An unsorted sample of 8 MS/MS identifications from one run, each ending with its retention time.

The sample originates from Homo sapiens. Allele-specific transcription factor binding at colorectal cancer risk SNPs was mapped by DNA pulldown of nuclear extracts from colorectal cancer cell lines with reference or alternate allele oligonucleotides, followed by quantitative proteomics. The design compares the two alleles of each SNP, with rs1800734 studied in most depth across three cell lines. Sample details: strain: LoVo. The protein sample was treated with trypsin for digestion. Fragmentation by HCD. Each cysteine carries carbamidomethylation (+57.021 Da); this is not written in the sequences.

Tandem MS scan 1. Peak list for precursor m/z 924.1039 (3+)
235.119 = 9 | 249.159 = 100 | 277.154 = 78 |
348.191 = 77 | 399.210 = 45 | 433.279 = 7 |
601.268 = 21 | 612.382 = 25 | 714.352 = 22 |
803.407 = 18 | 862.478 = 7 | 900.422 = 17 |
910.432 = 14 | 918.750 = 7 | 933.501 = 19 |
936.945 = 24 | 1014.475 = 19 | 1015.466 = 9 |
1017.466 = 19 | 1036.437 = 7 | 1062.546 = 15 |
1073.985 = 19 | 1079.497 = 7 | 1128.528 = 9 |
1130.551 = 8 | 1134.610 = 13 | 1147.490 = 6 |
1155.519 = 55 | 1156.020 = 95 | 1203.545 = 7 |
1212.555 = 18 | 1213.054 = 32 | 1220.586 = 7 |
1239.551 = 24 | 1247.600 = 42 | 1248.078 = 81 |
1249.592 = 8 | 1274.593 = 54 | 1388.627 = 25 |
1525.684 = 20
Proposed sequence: YLAIYNCPHLHNPYNWISDHSR
P(correct): 0.99
What each peak is:
- 399.210: y3
- 601.268: y5
- 714.352: y6
- 900.422: y7
- 1014.475: y8
- 1274.593: y10
- 1388.627: y11
- 1525.684: y12
- 936.945: y15++
- 1073.985: y17++
- 1155.519: y18++
- 277.154: b2
- 348.191: b3
- 1203.545: y19-NH3++
- 249.159: a2
- 235.119: internal PH
- 1156.020: y18++ iso1
tR = 123.2 min

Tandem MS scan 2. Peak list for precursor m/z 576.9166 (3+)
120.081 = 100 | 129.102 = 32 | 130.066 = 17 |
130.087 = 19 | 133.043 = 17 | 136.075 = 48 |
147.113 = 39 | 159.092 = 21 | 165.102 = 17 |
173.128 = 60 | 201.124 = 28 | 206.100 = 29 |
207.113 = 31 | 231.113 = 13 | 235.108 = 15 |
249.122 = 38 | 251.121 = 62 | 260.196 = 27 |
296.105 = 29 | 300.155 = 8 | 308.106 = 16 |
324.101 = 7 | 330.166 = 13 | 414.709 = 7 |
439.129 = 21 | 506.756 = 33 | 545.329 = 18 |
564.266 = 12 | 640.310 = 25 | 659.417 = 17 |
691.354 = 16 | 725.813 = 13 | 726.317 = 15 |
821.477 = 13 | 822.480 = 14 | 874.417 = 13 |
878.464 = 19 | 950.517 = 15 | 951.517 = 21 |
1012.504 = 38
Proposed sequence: MFCYDPSHNMWLK
P(correct): 0.99
What each peak is:
- 147.113: y1
- 260.196: y2
- 691.354: y5
- 414.709: y6++
- 1012.504: y8
- 506.756: y8++
- 564.266: y9++
- 725.813: y11++
- 129.102: y1-H2O
- 130.087: y1-NH3
- 251.121: a2
- 296.105: internal CY-CO
- 308.106: internal FC
- 324.101: internal CY
- 439.129: internal CYD
- 120.081: immonium F
- 133.043: immonium C(cam)
- 136.075: immonium Y
- 159.092: immonium W
- 726.317: y11++ iso1
Probably mixed in: SLEYLGEVLK [z=2] - b2 201.124, b3 330.166, y5 545.329, y7 821.477, y8 950.517
tR = 124.0 min

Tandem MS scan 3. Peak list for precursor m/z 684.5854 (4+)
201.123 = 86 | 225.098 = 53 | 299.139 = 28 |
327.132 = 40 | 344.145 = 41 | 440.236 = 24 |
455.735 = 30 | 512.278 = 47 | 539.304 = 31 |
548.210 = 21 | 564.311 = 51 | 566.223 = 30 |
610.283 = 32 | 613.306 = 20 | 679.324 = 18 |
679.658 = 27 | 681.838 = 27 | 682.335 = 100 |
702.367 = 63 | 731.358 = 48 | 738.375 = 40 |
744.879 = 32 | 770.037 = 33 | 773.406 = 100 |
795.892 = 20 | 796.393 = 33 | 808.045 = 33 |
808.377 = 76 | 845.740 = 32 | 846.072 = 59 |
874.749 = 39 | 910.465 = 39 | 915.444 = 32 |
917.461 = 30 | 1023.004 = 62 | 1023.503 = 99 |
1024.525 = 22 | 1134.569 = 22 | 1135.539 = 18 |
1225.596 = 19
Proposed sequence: LSLDDFPDNKDIHSDLHAYVQHR
P(correct): 0.99
What each peak is:
- 440.236: y3
- 539.304: y4
- 702.367: y5
- 773.406: y6
- 910.465: y7
- 455.735: y7++
- 512.278: y8++
- 1225.596: y10
- 613.306: y10++
- 681.838: y11++
- 738.375: y12++
- 795.892: y13++
- 1023.004: y17++
- 682.335: y17+++
- 731.358: y18+++
- 808.045: y20+++
- 845.740: y21+++
- 874.749: y22+++
- 201.123: b2
- 225.098: internal HS
- 327.132: internal PDN
- 344.145: internal LDD
- 796.393: y13++ iso1
- 808.377: y20+++ iso1
- 846.072: y21+++ iso1
- 1023.503: y17++ iso1
tR = 110.7 min

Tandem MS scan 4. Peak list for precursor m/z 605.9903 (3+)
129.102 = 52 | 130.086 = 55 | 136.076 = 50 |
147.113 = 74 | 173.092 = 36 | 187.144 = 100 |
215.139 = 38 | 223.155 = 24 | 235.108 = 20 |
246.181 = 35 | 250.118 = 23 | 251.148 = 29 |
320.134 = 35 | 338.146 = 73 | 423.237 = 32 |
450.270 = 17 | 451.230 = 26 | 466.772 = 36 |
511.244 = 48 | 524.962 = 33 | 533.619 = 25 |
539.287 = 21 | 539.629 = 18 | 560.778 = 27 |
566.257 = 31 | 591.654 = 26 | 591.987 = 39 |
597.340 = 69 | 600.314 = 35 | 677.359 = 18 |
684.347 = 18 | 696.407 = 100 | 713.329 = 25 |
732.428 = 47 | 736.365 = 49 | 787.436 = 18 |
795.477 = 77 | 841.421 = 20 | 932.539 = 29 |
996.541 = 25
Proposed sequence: AEHLDFK(carb)HVVFGFVK
P(correct): 0.98
What each peak is:
- 147.113: y1
- 246.181: y2
- 450.270: y4
- 597.340: y5
- 696.407: y6
- 795.477: y7
- 932.539: y8
- 466.772: y8++
- 338.146: b3
- 451.230: b4
- 566.257: b5
- 713.329: b6
- 511.244: b8++
- 560.778: b9++
- 129.102: y1-H2O
- 130.086: y1-NH3
- 320.134: b3-H2O
- 173.092: a2
- 423.237: a4
- 600.314: precursor-NH3+++
- 223.155: internal HL-CO
- 251.148: internal HL
tR = 170.6 min

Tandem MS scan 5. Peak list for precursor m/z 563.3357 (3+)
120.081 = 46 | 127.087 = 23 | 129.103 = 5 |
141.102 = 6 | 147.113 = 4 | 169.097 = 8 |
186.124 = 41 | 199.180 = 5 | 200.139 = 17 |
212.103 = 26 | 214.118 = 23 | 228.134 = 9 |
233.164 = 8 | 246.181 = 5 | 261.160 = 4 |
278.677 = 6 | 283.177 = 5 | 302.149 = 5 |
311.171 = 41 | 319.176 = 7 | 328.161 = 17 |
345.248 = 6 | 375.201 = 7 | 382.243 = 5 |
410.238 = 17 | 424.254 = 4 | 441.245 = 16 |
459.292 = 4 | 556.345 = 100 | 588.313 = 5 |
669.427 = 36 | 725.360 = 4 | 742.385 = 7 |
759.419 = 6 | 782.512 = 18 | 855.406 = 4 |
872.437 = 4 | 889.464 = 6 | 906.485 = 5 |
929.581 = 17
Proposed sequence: NVNIFK(carb)FIIPNVVK
P(correct): 0.98
What each peak is:
- 147.113: y1
- 246.181: y2
- 345.248: y3
- 459.292: y4
- 556.345: y5
- 278.677: y5++
- 669.427: y6
- 782.512: y7
- 929.581: y8
- 214.118: b2
- 328.161: b3
- 441.245: b4
- 588.313: b5
- 759.419: b6
- 906.485: b7
- 129.103: y1-H2O
- 742.385: b6-NH3
- 889.464: b7-NH3
- 186.124: a2
- 200.139: internal NI-CO
- 212.103: internal PN
- 228.134: internal NI
- 233.164: internal IF-CO
- 261.160: internal IF
- 311.171: internal PNV
- 319.176: internal FK(carb)
- 375.201: internal NIF
- 410.238: internal PNVV
- 424.254: internal IPNV
- 120.081: immonium F
tR = 223.4 min

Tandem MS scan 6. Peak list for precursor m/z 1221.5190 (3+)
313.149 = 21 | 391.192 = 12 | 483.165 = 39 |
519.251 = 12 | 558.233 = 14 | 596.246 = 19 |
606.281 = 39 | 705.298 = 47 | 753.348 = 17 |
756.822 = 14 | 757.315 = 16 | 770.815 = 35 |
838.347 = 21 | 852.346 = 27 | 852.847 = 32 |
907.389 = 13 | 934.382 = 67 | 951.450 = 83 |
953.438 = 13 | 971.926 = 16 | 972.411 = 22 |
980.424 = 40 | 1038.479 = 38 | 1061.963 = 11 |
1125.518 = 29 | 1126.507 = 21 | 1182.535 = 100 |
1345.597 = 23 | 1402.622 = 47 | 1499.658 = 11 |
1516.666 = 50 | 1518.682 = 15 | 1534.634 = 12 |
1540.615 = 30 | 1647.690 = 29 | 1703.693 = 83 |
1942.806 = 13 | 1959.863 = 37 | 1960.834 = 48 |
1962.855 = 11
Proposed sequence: (carb)-MNGHISNHPSSFGMYPSQMNGYGSSPTFSQTDR
P(correct): 0.99
What each peak is:
- 391.192: y3
- 519.251: y4
- 606.281: y5
- 753.348: y6
- 951.450: y8
- 1038.479: y9
- 1125.518: y10
- 1182.535: y11
- 1345.597: y12
- 1402.622: y13
- 1516.666: y14
- 1647.690: y15
- 1959.863: y18
- 980.424: y18++
- 1061.963: y19++
- 934.382: b8
- 705.298: b13++
- 1540.615: b14
- 770.815: b14++
- 1703.693: b15
- 852.346: b15++
- 1499.658: y14-NH3
- 1942.806: y18-NH3
- 971.926: y18-NH3++
- 313.149: internal PSQ
- 558.233: internal PSQMN
- 852.847: b15++ iso1
tR = 135.7 min

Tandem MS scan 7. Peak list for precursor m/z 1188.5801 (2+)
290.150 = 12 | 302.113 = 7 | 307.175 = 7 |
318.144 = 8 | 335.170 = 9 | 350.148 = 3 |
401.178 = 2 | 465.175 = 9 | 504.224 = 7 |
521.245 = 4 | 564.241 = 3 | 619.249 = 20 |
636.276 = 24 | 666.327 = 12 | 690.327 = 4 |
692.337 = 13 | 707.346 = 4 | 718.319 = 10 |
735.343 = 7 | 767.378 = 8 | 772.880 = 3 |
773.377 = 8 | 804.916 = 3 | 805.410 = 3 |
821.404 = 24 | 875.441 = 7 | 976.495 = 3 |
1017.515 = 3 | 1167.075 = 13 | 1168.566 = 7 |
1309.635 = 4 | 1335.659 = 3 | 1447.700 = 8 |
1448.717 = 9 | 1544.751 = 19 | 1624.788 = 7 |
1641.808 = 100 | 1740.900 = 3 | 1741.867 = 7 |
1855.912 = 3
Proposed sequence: (carb)-KYWDVPPPGFEHITPMQYK
P(correct): 0.99
What each peak is:
- 666.327: y5
- 767.378: y6
- 1017.515: y8
- 1447.700: y12
- 1544.751: y13
- 772.880: y13++
- 1641.808: y14
- 821.404: y14++
- 1855.912: y16
- 335.170: b2
- 521.245: b3
- 636.276: b4
- 735.343: b5
- 1624.788: y14-NH3
- 318.144: b2-NH3
- 504.224: b3-NH3
- 619.249: b4-NH3
- 718.319: b5-NH3
- 307.175: a2
- 707.346: a5
- 302.113: internal WD
- 350.148: internal YW
- 401.178: internal WDV
- 465.175: internal YWD
- 564.241: internal YWDV
tR = 157.9 min

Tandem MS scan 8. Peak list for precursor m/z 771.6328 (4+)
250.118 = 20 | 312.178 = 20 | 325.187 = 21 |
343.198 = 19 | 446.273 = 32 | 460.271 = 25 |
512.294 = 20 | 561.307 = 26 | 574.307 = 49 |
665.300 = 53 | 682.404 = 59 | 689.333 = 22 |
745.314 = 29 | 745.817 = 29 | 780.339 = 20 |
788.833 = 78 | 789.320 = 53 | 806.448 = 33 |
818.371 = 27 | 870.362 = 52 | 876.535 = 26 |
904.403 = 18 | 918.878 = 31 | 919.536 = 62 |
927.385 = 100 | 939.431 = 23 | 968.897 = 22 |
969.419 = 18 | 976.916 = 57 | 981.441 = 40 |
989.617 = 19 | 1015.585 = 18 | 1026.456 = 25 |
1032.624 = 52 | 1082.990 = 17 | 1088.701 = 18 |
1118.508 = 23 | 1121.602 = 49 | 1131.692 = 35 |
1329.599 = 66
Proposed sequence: (carb)-GLDVKHLILVVNYSCPNHYEDYVHR
P(correct): 0.98
What each peak is:
- 312.178: y2
- 574.307: y4
- 689.333: y5
- 818.371: y6
- 981.441: y7
- 1118.508: y8
- 1329.599: y10
- 665.300: y10++
- 745.314: y11++
- 788.833: y12++
- 870.362: y13++
- 927.385: y14++
- 976.916: y15++
- 1026.456: y16++
- 1082.990: y17++
- 806.448: b7
- 919.536: b8
- 460.271: b8++
- 1032.624: b9
- 1131.692: b10
- 918.878: y14-NH3++
- 1015.585: b9-NH3
- 343.198: internal DVK
- 745.817: y11++ iso1
tR = 178.5 min